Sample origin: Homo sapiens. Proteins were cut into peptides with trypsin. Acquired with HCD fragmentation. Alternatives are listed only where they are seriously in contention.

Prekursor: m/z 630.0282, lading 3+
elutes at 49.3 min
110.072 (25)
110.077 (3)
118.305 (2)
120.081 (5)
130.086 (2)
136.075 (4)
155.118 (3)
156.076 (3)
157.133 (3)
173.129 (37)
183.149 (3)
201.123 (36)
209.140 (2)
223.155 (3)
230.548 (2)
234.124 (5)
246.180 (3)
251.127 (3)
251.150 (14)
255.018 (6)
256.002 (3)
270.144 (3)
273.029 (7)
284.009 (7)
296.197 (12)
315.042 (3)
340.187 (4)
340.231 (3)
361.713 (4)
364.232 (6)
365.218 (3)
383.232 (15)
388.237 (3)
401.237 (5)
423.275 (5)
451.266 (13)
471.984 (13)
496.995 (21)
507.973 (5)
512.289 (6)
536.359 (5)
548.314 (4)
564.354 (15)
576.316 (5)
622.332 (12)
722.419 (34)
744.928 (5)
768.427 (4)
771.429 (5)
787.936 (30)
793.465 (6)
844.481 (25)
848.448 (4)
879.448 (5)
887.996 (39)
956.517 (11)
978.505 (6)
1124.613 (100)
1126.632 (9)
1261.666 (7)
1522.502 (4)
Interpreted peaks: 110.072 [immonium H] | 130.086 [y1-NH3] | 136.075 [immonium Y] | 173.129 [a2] | 201.123 [b2] | 223.155 [int LH-CO] | 246.180 [y2] | 251.150 [int LH] | 296.197 [b3-H2O] | 340.187 [int PIE] | 361.713 [y6^2+] | 364.232 [int ILH] | 383.232 [b4-H2O] | 401.237 [b4] | 451.266 [int SILH] | 512.289 [y4] | 548.314 [b10^2+] | 576.316 [int PIEHV] | 622.332 [y11-H2O^2+] | 722.419 [y6] | 787.936 [y14^2+] | 793.465 [y7] | 844.481 [y15^2+] | 887.996 [y16^2+] | 956.517 [y8] | 1124.613 [y10] | 1261.666 [y11]
ID: LSLSILHPAYAPIEHVK, secure
Modified residues: none; Chemical formula: C89H142N22O23; Calculated mass: 1887.0618 Da; Error: +0.5 ppm; Explained intensity: 72%; Cleavages seen: 11 of 16; Source protein: Patatin-like phospholipase domain-containing protein 5 (PNPLA5, Q7Z6Z6); Observed mass: 1887.063 Da